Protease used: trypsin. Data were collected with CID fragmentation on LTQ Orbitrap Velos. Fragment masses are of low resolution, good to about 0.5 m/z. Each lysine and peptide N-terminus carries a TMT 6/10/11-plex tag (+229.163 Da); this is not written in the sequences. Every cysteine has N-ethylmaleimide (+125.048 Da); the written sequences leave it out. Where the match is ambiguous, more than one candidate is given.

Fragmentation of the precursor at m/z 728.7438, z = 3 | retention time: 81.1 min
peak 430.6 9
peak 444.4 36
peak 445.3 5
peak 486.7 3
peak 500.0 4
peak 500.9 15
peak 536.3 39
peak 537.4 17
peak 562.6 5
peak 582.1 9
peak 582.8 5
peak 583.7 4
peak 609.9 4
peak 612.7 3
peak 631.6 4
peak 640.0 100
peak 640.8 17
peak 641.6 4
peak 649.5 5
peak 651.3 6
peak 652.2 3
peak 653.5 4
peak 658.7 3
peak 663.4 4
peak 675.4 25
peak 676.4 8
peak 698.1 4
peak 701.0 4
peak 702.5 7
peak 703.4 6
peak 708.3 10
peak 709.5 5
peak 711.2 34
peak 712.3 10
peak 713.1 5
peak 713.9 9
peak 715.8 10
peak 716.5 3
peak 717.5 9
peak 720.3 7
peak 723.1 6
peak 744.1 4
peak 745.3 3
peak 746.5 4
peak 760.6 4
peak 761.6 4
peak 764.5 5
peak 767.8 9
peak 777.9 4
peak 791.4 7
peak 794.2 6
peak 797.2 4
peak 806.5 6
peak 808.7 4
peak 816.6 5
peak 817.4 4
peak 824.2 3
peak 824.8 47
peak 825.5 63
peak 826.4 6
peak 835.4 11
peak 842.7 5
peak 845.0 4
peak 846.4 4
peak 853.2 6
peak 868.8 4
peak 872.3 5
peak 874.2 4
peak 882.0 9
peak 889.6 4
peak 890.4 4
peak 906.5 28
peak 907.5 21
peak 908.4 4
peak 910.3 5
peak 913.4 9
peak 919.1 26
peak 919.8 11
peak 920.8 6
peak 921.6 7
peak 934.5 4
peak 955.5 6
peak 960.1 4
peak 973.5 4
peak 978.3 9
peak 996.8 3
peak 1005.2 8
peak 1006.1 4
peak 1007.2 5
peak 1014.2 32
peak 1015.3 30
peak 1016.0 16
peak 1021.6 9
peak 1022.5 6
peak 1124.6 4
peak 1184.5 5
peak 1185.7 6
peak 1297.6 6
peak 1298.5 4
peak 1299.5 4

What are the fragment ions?
b7++ (640.0), b11++ (824.8), y4 (536.3), b4++ (444.4), b9++ (711.2), y8 (906.5), b8++ (675.4), y4 isotope (537.4), b5++ (500.9), y7 (835.4), y9 (1021.6), b10++ (767.8), b12++ (882.0), y12++ (713.9), y5 (651.3), y11 (1297.6), y9 isotope (1022.5), y6 (764.5), y10 (1184.5), y11 isotope (1298.5), y5 isotope (652.2)

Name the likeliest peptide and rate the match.
NKGEIYDAAIDLFTR (prob. 0.99)